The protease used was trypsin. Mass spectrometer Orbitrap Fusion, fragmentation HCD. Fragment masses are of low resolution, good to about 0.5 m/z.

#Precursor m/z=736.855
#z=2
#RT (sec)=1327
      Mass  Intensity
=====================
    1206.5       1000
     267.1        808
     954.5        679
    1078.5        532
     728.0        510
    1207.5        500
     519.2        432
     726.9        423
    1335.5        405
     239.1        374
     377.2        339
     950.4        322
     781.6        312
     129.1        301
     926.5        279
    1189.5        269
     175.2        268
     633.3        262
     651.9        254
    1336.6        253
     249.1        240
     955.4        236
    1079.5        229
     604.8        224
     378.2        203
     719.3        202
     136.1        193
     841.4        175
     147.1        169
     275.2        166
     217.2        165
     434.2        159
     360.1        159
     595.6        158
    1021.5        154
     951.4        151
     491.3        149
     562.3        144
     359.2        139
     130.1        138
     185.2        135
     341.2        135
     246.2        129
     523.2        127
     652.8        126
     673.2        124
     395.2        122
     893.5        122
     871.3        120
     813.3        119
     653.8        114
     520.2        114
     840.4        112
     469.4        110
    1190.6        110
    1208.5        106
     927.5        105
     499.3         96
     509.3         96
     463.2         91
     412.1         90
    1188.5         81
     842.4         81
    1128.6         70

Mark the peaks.
1206.5 y12, 267.1 b2, 1078.5 y11, 728.0 precursor-H2O^2, 1207.5 y12 M+1, 1335.5 y13, 239.1 a2, 377.2 y3, 950.4 y9, 175.2 y1, 633.3 y6, 1336.6 y13 M+1, 249.1 b2-H2O, 434.2 y4 or b4-H2O, 360.1 y3-NH3, 1021.5 y10, 951.4 y9 M+1, 562.3 y5, 359.2 y3-H2O, 246.2 y2, 523.2 b5, 395.2 b3, 893.5 y8, 840.4 b8, 1188.5 y12-H2O

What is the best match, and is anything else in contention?
HEQGAGFIAQGMAR (high, 99%)

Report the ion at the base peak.
For m/z 1206.5, the assignment is y12: the last 12 residues (QGAGFIAQGMAR), charge 1+.